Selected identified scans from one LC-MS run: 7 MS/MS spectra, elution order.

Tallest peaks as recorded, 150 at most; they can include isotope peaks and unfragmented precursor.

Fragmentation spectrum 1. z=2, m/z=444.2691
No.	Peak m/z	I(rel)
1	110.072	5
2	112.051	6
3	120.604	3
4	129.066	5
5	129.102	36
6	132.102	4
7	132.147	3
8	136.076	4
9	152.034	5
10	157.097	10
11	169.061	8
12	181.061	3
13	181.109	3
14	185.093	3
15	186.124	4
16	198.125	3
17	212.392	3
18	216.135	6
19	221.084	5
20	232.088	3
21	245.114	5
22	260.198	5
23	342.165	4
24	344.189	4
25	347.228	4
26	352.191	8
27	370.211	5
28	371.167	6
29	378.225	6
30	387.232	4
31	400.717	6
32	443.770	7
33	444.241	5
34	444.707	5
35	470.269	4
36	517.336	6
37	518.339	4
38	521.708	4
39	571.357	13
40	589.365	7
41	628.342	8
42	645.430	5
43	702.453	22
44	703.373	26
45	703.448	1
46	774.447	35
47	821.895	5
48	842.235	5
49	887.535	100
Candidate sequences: {"GQGKVASKI": "99%"}
Calculated monoisotopic mass: 886.5236 Da
Intensity explained: 39%
Protein: Filamin-A (FLNA, P21333)
Neutral mass: 886.524 Da
Assigned peaks:
y(1): 132.102
y(2): 260.198
y(3): 347.228
y(5): 517.336
y(6): 645.430
y(7): 702.453
b(5): 470.269
b(7): 628.342
b(2)-NH3: 169.061
b(8)-NH3++: 370.211
p: 887.535
y(5) isotope: 518.339

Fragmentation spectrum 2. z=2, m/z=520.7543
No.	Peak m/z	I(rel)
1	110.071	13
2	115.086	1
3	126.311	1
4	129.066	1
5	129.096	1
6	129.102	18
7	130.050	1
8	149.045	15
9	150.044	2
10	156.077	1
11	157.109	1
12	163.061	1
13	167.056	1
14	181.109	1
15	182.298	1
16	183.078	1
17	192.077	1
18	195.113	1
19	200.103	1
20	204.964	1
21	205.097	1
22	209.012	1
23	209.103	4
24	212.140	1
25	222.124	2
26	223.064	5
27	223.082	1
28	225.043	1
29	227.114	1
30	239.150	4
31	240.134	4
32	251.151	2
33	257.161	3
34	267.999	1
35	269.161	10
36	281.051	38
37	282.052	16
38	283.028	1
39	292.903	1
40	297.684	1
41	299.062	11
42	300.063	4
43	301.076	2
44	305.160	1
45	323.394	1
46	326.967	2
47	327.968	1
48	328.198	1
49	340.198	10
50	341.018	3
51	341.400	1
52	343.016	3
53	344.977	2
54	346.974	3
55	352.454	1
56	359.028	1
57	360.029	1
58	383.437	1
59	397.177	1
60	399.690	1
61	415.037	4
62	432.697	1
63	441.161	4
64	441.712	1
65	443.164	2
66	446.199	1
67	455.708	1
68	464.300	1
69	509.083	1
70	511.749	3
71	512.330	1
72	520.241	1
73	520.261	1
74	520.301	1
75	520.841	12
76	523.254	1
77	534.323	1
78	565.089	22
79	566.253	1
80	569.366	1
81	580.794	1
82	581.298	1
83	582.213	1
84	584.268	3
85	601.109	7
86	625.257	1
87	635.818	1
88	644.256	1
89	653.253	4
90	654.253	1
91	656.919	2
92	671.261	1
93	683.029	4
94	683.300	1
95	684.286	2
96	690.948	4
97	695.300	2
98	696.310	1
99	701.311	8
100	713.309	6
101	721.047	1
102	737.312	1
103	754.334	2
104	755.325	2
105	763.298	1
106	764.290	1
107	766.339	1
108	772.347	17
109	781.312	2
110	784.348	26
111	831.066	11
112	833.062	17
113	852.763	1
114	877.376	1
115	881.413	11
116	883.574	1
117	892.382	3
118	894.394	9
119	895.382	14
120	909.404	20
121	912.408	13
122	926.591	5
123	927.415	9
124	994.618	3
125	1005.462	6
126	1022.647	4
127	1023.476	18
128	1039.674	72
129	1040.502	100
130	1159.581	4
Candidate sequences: {"KQAEEDAHL": "99%"}
Calculated monoisotopic mass: 1039.4934 Da
Intensity explained: 43%
Protein: Enolase-phosphatase E1 (ENOPH1, Q9UHY7)
Neutral mass: 1039.494 Da
Assigned peaks:
y(2): 269.161
y(3): 340.198
y(5): 584.268
y(6): 713.309
y(7): 784.348
y(8): 912.408
b(2): 257.161
b(3): 328.198
b(6): 701.311
b(7): 772.347
b(8): 909.404
y(2)-H2O: 251.151
y(5)-H2O: 566.253
y(6)-H2O: 695.300
y(7)-H2O: 766.339
y(8)-H2O: 894.394
y(8)-NH3: 895.382
b(2)-H2O: 239.150
b(2)-NH3: 240.134
b(6)-H2O: 683.300
b(6)-NH3: 684.286
b(7)-H2O: 754.334
b(7)-NH3: 755.325
b(8)-NH3: 892.382
b(8)-H2O++: 446.199
a(8): 881.413
p-H2O++: 511.749
p: 1040.502
Imm-H: 110.071

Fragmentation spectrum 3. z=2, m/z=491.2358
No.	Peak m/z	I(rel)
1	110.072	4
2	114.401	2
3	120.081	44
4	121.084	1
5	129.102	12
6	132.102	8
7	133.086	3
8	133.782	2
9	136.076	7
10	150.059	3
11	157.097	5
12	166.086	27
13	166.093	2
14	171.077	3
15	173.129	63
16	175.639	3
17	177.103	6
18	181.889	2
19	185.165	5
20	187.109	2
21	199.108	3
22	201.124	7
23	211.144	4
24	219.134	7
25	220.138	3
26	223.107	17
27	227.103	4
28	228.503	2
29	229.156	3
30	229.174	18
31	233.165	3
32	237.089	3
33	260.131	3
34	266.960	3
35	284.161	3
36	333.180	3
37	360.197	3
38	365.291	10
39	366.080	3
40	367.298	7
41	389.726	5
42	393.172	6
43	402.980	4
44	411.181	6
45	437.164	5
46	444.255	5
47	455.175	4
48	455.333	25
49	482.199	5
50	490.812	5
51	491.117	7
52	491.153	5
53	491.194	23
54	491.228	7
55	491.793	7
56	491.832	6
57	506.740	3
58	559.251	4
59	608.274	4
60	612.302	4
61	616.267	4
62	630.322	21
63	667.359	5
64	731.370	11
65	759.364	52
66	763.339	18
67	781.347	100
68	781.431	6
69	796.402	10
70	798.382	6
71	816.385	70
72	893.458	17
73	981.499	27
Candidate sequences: {"SLSRGEEGF": "99%"}
Calculated monoisotopic mass: 980.4563 Da
Intensity explained: 55%
Protein: PHD and RING finger domain-containing protein 1 (PHRF1, Q9P1Y6)
Neutral mass: 980.457 Da
Assigned peaks:
y(1): 166.086
y(2): 223.107
y(7): 781.347
b(2): 201.124
b(4): 444.255
b(6): 630.322
b(7): 759.364
b(8): 816.385
y(7)-H2O: 763.339
b(8)-H2O: 798.382
a(2): 173.129
a(7): 731.370
Imm-F: 120.081
Imm-F isotope: 121.084

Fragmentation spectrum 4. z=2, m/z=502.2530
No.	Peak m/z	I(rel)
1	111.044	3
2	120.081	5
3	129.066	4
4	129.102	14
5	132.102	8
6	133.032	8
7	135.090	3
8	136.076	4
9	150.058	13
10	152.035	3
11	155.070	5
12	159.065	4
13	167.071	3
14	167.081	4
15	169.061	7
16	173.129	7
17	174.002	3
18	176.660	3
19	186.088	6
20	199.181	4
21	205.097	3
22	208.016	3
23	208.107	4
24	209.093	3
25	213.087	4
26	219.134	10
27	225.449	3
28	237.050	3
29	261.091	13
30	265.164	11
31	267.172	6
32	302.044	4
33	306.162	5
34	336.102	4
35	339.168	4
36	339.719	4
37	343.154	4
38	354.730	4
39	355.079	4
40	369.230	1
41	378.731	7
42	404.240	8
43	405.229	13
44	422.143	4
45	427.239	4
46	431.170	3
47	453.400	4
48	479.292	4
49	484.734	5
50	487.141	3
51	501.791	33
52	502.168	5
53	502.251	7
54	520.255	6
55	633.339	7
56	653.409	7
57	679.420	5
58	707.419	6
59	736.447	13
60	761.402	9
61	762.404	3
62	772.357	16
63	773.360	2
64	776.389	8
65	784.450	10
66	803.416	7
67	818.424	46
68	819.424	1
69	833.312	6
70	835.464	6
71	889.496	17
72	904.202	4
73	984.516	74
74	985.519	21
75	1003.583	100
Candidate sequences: {"GQGQLDVRM": "99%"}
Calculated monoisotopic mass: 1002.4917 Da
Intensity explained: 18%
Protein: Filamin-C (FLNC, Q14315)
Neutral mass: 1002.491 Da
Assigned peaks:
y(1): 150.058
y(2): 306.162
y(3): 405.229
y(4): 520.255
y(5): 633.339
y(6): 761.402
y(7): 818.424
b(2): 186.088
b(2)-NH3: 169.061
p++: 502.251
y(6) isotope: 762.404
y(7) isotope: 819.424

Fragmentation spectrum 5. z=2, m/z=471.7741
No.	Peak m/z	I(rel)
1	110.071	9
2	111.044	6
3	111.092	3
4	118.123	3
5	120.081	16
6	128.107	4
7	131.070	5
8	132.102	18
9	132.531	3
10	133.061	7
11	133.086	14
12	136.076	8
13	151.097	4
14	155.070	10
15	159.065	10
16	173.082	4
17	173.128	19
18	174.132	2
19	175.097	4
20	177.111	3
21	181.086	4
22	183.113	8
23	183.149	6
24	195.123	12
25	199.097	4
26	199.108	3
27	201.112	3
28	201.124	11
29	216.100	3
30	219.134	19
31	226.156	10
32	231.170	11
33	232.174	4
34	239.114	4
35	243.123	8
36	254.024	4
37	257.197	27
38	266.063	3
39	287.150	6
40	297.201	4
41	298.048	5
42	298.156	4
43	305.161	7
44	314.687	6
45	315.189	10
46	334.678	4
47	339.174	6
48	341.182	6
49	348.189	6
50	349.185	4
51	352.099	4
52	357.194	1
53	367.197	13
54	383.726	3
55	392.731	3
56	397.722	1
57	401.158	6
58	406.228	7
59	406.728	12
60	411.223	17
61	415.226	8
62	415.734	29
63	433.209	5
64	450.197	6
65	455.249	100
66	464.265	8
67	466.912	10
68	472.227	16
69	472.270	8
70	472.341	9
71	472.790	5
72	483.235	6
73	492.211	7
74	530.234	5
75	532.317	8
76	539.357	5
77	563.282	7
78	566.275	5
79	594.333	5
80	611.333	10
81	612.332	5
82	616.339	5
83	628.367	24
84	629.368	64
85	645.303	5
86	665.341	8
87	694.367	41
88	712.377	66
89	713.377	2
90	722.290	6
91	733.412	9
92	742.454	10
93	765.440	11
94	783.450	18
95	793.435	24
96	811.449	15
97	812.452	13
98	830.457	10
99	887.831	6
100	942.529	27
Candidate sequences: {"KPTHFTVL": "95%"}
Calculated monoisotopic mass: 941.5335 Da
Intensity explained: 27%
Protein: Filamin-C (FLNC, Q14315)
Neutral mass: 941.534 Da
Assigned peaks:
y(1): 132.102
y(2): 231.170
y(5): 616.339
b(2): 226.156
b(4): 464.265
b(5): 611.333
b(6): 712.377
b(7): 811.449
b(7)++: 406.228
b(6)-H2O: 694.367
b(7)-H2O: 793.435
a(7): 783.450
internal PTHF: 483.235
Imm-H: 110.071
Imm-F: 120.081
y(2) isotope: 232.174
b(5) isotope: 612.332
b(6) isotope: 713.377
b(7) isotope: 812.452

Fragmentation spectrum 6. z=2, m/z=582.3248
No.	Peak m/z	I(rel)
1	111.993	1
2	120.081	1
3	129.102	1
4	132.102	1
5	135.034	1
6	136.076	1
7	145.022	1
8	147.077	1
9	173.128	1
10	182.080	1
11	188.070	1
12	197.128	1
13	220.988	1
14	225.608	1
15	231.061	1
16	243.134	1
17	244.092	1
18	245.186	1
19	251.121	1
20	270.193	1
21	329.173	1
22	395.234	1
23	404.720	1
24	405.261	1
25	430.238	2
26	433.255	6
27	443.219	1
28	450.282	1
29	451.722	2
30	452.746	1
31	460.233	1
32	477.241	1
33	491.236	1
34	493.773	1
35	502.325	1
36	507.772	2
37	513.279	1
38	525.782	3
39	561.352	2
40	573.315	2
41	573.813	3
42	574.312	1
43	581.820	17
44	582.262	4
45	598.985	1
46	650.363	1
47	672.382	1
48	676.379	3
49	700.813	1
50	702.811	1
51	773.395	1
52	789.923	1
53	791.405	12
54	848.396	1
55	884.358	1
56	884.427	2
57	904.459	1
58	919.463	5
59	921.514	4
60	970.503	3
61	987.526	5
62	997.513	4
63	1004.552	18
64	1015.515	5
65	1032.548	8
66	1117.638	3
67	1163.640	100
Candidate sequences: {"RLYKDDQLL": "99%"}
Calculated monoisotopic mass: 1162.6346 Da
Intensity explained: 72%
Protein: Elongin-B (ELOB, Q15370)
Neutral mass: 1162.635 Da
Assigned peaks:
y(1): 132.102
y(2): 245.186
b(2): 270.193
b(3): 433.255
b(4): 561.352
b(5): 676.379
b(6): 791.405
b(7): 919.463
b(7)++: 460.233
b(8): 1032.548
b(6)-H2O: 773.395
b(7)-NH3++: 451.722
b(8)-NH3: 1015.515
b(8)-H2O++: 507.772
a(3): 405.261
a(8): 1004.552
p-H2O++: 573.315
p-NH3++: 573.813
p: 1163.640
Imm-Y: 136.076
p-NH3++ isotope: 574.312

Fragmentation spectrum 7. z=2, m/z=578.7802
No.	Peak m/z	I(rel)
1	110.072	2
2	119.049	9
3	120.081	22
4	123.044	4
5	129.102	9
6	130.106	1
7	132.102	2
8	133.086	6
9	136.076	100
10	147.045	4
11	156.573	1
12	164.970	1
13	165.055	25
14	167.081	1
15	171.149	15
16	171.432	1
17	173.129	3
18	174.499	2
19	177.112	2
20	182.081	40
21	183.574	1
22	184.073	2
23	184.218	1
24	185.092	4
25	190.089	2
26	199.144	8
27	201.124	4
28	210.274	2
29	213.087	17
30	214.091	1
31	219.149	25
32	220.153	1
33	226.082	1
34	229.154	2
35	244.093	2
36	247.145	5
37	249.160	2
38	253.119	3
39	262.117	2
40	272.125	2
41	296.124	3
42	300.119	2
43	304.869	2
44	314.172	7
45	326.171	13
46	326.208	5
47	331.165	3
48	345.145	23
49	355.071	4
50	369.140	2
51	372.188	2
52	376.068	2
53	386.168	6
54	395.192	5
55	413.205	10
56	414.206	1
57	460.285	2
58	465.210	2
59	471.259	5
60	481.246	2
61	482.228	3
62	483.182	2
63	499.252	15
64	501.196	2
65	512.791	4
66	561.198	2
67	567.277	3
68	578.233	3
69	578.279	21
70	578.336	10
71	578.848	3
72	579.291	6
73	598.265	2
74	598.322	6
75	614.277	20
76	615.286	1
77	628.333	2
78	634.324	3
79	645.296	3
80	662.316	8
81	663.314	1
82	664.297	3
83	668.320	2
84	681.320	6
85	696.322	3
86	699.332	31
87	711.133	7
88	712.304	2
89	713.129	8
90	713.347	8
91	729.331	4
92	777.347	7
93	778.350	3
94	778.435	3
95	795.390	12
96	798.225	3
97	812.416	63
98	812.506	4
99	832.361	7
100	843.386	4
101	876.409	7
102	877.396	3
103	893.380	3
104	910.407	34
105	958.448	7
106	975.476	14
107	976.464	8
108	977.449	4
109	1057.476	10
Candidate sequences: {"VVDPSSNLYY": "99%"}
Calculated monoisotopic mass: 1155.5448 Da
Intensity explained: 48%
Protein: Cyclic nucleotide-gated channel alpha-3 (CNGA3, Q16281)
Neutral mass: 1155.546 Da
Assigned peaks:
y(1): 182.081
y(2): 345.145
y(7): 843.386
y(9): 1057.476
b(2): 199.144
b(3): 314.172
b(7): 699.332
b(8): 812.416
b(9): 975.476
b(6)-H2O: 567.277
b(7)-H2O: 681.320
b(8)-NH3: 795.390
b(9)-NH3: 958.448
a(2): 171.149
internal PS-H2O: 167.081
internal PS: 185.092
internal DP: 213.087
internal PSS: 272.125
internal DPS: 300.119
internal PSSN: 386.168
internal PSSNL: 499.252
internal PSSNLY: 662.316
Imm-Y: 136.076
internal DP isotope: 214.091
internal PSSNLY isotope: 663.314

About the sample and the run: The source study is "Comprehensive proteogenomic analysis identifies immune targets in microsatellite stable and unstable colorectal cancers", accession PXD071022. The sample derives from Homo sapiens. Sample details: material: primary tumor tissue (colon); clinical group: mucinous adenocarcinoma; extract: HLA class I peptides (W6/32 immunoprecipitation). Sample preparation did not include digestion with a protease. These spectra were measured on Orbitrap Ascend.